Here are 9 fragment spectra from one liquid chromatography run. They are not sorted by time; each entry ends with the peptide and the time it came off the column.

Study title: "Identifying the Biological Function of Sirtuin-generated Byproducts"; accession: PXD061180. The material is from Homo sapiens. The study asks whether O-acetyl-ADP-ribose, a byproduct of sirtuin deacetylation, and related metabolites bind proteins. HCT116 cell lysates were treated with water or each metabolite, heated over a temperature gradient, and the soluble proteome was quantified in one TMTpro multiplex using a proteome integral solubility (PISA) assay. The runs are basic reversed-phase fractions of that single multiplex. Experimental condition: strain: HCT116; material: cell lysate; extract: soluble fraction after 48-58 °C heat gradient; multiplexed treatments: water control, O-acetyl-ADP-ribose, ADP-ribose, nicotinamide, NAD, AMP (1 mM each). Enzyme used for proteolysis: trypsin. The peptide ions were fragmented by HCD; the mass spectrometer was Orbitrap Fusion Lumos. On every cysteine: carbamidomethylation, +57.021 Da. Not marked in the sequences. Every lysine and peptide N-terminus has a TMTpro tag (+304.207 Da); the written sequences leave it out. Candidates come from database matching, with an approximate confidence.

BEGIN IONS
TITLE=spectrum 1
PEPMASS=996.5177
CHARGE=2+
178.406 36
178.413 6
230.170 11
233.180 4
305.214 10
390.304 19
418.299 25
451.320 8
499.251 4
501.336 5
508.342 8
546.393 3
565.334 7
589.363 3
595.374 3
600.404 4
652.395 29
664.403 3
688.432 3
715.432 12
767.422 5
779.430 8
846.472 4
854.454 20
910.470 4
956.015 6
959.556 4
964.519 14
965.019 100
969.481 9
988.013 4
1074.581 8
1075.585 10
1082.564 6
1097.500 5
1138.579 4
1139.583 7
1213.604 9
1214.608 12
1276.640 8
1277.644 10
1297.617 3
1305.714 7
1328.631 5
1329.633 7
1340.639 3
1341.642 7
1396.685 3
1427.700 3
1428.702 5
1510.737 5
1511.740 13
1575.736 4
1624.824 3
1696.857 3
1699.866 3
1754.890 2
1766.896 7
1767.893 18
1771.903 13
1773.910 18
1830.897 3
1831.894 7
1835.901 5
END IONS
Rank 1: IM[Oxidation]VDMLDSDGSGK
Probability correct: 0.99
Other candidates: none found
Peak assignments:
305.214  intact tag
390.304  a1
418.299  b1
451.320  y1
501.336  b2-CH4SO
508.342  y2
565.334  b2
595.374  y3
600.404  b3-CH4SO
652.395  y4
664.403  b3
715.432  b4-CH4SO
767.422  y5
779.430  b4
846.472  b5-CH4SO
854.454  y6
910.470  b5
959.556  b6-CH4SO
964.519  parent-CH4SO²⁺
969.481  y7
988.013  parent-NH3²⁺
1074.581  b7-CH4SO
1075.585  b7-CH4SO 13C
1082.564  y8
1138.579  b7
1213.604  y9
1214.608  y9 13C
1276.640  b9-CH4SO
1277.644  b9-CH4SO 13C
1328.631  y10
1329.633  y10 13C
1340.639  b9
1427.700  y11
1510.737  y12-CH4SO
Eluted at 51.1 min

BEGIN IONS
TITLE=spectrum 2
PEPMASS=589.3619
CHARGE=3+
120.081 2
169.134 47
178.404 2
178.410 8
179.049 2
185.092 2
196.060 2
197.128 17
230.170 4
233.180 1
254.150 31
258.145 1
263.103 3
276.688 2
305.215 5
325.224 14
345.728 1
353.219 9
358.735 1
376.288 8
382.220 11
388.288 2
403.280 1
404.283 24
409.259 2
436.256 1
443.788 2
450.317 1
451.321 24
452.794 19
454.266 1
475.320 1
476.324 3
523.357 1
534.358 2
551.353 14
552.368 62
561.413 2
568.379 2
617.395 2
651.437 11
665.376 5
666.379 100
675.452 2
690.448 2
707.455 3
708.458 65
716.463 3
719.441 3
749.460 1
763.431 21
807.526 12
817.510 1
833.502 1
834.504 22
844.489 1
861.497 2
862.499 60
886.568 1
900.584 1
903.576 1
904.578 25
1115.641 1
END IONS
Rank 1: VFDPVPVGVTK
Probability correct: 0.99
Other candidates: none found
Peak assignments:
120.081  Imm-F
169.134  PV-CO internal
197.128  PV internal
254.150  PVG internal
258.145  GVT internal
263.103  FD internal
276.688  y2²⁺
305.215  intact tag
345.728  y4-H2O²⁺
353.219  VPVG internal
376.288  a1
404.283  b1
443.788  y6-H2O²⁺
451.321  y1
452.794  y6²⁺
454.266  PVGVT internal
523.357  a2
534.358  y2-H2O
551.353  b2
552.368  y2
651.437  y3
666.379  b3
690.448  y4-H2O
708.458  y4
763.431  b4
807.526  y5
834.504  a5
844.489  b5-H2O
862.499  b5
886.568  y6-H2O
904.578  y6
1115.641  b8
Eluted at 67.1 min

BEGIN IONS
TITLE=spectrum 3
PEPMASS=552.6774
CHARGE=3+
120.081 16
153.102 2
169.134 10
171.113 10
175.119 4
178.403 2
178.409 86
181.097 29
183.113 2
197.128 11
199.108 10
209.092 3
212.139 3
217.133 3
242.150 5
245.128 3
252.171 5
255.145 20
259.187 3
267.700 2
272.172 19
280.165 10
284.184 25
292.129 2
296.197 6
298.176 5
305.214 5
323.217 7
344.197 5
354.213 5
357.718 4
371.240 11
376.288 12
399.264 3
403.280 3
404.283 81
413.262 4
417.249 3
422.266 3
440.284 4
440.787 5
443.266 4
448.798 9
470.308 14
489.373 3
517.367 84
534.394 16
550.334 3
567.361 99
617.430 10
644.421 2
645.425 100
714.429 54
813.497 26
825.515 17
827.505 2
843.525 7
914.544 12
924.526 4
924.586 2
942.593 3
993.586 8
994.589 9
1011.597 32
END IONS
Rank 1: VLQPTVFPVVPR
Probability correct: 0.99
Other candidates: none found
Peak assignments:
120.081  Imm-F
169.134  PV-CO internal
171.113  PT-CO internal
175.119  y1
181.097  PT-H2O internal
197.128  PV internal
199.108  PT internal
217.133  FP-CO internal
242.150  LQ internal
245.128  FP internal
255.145  y2-NH3
272.172  y2
280.165  PTV-H2O internal
284.184  y5²⁺
296.197  PVV internal
298.176  PTV internal
305.214  intact tag
344.197  VFP internal
354.213  y3-NH3
357.718  y6²⁺
371.240  y3
376.288  a1
404.283  b1
443.266  VFPV internal
470.308  y4
489.373  a2
517.367  b2
550.334  y5-NH3
567.361  y5
617.430  a3
645.425  b3
714.429  y6
813.497  y7
825.515  b5-H2O
843.525  b5
914.544  y8
924.586  b6-H2O
942.593  b6
993.586  y9-H2O
994.589  y9-H2O 13C
1011.597  y9
Eluted at 81.5 min

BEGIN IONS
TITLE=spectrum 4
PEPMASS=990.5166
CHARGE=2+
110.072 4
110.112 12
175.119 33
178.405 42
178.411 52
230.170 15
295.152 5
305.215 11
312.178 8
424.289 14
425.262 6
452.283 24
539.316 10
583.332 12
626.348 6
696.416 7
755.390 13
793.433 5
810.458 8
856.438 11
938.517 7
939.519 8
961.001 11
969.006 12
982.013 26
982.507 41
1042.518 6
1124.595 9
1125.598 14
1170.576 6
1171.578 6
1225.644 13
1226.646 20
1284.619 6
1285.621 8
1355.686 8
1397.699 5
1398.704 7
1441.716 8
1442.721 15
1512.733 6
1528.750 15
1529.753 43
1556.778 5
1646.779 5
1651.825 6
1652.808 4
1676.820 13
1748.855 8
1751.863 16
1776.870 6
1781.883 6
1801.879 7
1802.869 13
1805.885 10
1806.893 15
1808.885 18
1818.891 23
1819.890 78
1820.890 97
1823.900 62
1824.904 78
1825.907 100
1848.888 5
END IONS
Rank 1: FSSETWQNLGTLHR
Probability correct: 0.99
Other candidates: none found
Peak assignments:
110.072  Imm-H
175.119  y1
295.152  y2-NH3
305.215  intact tag
312.178  y2
424.289  a1
425.262  y3
452.283  b1
539.316  b2
583.332  y5
626.348  b3
696.416  y6
755.390  b4
793.433  y7-NH3
810.458  y7
856.438  b5
938.517  y8
939.519  y8 13C
982.013  parent-NH3²⁺
982.507  parent-NH3²⁺ 13C
1042.518  b6
1124.595  y9
1170.576  b7
1171.578  b7 13C
1225.644  y10
1284.619  b8
1285.621  b8 13C
1397.699  b9
1398.704  b9 13C
1441.716  y12
1528.750  y13
1651.825  b12-NH3
Eluted at 46.2 min

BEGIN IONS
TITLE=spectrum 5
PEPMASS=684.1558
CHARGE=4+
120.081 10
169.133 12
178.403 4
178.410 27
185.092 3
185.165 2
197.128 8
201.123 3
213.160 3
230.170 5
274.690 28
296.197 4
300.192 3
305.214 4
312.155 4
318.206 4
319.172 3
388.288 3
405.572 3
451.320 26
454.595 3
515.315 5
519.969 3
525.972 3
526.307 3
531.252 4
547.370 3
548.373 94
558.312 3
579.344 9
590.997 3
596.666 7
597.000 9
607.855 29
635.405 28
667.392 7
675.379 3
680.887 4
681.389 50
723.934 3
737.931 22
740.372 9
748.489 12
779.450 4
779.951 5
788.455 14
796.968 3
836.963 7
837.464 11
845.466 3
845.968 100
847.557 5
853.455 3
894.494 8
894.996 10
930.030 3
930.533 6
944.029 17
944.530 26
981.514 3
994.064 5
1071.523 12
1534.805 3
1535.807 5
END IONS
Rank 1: KYEQGFITDPVVLSPK
Probability correct: 0.99
Other candidates: none found
Peak assignments:
120.081  Imm-F
169.133  PV-CO internal
185.092  SP internal
185.165  VL-CO internal
197.128  PV internal
201.123  LS internal
213.160  VL internal
274.690  y2²⁺
296.197  PVV internal
300.192  VLS internal
305.214  intact tag
312.155  DPV internal
318.206  y3²⁺
451.320  y1
515.315  b3²⁺
548.373  y2
579.344  b4²⁺
607.855  b5²⁺
635.405  y3
681.389  b6²⁺
737.931  b7²⁺
748.489  y4
779.450  b8-H2O²⁺
779.951  b8-H2O²⁺ 13C
788.455  b8²⁺
836.963  b9-H2O²⁺
837.464  b9-H2O²⁺ 13C
845.968  b9²⁺
847.557  y5
894.494  b10²⁺
894.996  b10²⁺ 13C
944.029  b11²⁺
944.530  b11²⁺ 13C
Eluted at 69.5 min

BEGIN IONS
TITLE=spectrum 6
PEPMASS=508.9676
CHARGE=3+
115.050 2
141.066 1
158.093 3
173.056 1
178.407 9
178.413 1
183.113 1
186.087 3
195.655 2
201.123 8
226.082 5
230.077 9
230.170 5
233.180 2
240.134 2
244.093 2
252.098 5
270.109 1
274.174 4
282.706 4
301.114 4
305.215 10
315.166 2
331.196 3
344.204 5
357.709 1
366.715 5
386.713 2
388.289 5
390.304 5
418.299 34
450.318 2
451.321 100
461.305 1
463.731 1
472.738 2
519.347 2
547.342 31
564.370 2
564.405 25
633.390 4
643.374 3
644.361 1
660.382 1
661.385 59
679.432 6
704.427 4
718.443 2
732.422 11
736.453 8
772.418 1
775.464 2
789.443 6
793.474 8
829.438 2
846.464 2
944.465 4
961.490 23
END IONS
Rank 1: LENAGGDLK
Probability correct: 0.99
Other candidates: none found
Peak assignments:
115.050  GG internal
158.093  NA-CO internal
173.056  GD internal
186.087  NA internal
226.082  EN-H2O internal
230.077  GGD internal
244.093  EN internal
282.706  y2²⁺
301.114  AGGD internal
305.215  intact tag
390.304  a1
418.299  b1
451.321  y1
519.347  a2
547.342  b2
564.405  y2
633.390  a3
643.374  b3-H2O
644.361  b3-NH3
661.385  b3
679.432  y3
704.427  a4
718.443  y4-H2O
732.422  b4
736.453  y4
772.418  b5-NH3
775.464  y5-H2O
789.443  b5
793.474  y5
829.438  b6-NH3
846.464  b6
944.465  b7-NH3
961.490  b7
Eluted at 25.4 min

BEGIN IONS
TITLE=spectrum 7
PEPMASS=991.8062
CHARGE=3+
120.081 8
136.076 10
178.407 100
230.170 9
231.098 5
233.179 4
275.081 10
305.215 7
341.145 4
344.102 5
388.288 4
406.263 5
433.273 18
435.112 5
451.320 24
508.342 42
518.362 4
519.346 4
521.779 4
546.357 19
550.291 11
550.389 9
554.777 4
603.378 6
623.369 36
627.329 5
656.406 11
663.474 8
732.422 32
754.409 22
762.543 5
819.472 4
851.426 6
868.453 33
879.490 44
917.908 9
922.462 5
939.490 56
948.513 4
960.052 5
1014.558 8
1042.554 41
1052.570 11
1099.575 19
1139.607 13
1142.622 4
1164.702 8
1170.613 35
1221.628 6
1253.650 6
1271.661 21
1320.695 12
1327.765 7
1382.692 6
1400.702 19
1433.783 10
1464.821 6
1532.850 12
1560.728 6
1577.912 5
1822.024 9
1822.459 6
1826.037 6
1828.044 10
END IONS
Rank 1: QIGEFYGATECNCSIANMDGK
Probability correct: 0.99
Other candidates: none found
Peak assignments:
120.081  Imm-F
136.076  Imm-Y
231.098  TE internal
275.081  CN internal
305.215  intact tag
433.273  b1
435.112  CNC internal
451.320  y1
508.342  y2
518.362  a2
546.357  b2
603.378  b3
623.369  y3
732.422  b4
754.409  y4
851.426  y5-NH3
868.453  y5
879.490  b5
922.462  y6-NH3
939.490  y6
1014.558  a6
1042.554  b6
1052.570  y7
1099.575  b7
1139.607  y8
1142.622  a8
1170.613  b8
1253.650  b9-H2O
1271.661  b9
1382.692  b10-H2O
1400.702  b10
1560.728  b11
Eluted at 54.5 min

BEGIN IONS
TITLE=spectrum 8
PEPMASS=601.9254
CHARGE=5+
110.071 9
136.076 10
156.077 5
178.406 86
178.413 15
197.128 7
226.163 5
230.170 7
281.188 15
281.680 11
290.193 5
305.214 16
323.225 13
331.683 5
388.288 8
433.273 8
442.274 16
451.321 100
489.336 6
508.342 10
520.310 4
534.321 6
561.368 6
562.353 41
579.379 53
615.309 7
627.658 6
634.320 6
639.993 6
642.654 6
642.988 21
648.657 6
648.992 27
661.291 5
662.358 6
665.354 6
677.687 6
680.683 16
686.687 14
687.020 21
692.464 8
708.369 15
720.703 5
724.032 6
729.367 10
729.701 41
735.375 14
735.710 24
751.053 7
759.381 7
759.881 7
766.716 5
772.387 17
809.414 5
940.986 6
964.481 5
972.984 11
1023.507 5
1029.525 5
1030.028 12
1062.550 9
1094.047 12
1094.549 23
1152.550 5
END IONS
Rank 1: QTM[Oxidation]QVDEHARPQTTLEQLQK
Probability correct: 0.99
Other candidates: none found
Peak assignments:
110.071  Imm-H
226.163  y1²⁺
281.680  y2-NH3²⁺
290.193  y2²⁺
305.214  intact tag
433.273  b1
451.321  y1
534.321  b2
561.368  y2-H2O
562.353  y2-NH3
579.379  y2
648.657  b14³⁺
692.464  y3
729.367  b16³⁺
809.414  b4
1023.507  b6
1152.550  b7
Eluted at 20.5 min

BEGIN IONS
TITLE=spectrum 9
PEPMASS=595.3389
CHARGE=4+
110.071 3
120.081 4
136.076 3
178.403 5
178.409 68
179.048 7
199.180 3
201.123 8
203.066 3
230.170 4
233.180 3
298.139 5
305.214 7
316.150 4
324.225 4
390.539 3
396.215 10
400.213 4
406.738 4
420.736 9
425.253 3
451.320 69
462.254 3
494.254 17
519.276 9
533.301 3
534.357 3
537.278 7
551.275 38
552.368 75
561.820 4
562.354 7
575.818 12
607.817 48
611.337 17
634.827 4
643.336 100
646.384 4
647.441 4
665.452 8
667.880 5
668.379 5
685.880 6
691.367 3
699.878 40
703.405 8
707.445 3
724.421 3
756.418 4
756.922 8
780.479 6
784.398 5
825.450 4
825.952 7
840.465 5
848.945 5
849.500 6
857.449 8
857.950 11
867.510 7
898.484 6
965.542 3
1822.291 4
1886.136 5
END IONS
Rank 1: NGGLGHM[Oxidation]NIALLSDLTK
Probability correct: 0.99
Other candidates: none found
Peak assignments:
110.071  Imm-H
201.123  LS internal
203.066  SD internal
298.139  LSD-H2O internal
305.214  intact tag
316.150  LSD internal
324.225  y3-H2O²⁺
420.736  b6²⁺
425.253  y5-H2O²⁺
451.320  y1
494.254  b7²⁺
533.301  b3
534.357  y2-H2O
551.275  b8²⁺
552.368  y2
607.817  b9²⁺
634.827  b10-NH3²⁺
643.336  b10²⁺
646.384  b4
647.441  y3-H2O
665.452  y3
691.367  b11-NH3²⁺
699.878  b11²⁺
703.405  b5
756.418  b12²⁺
780.479  y4
840.465  b6
849.500  y5-H2O
857.449  b14²⁺
857.950  b14²⁺ 13C
867.510  y5
Eluted at 65.9 min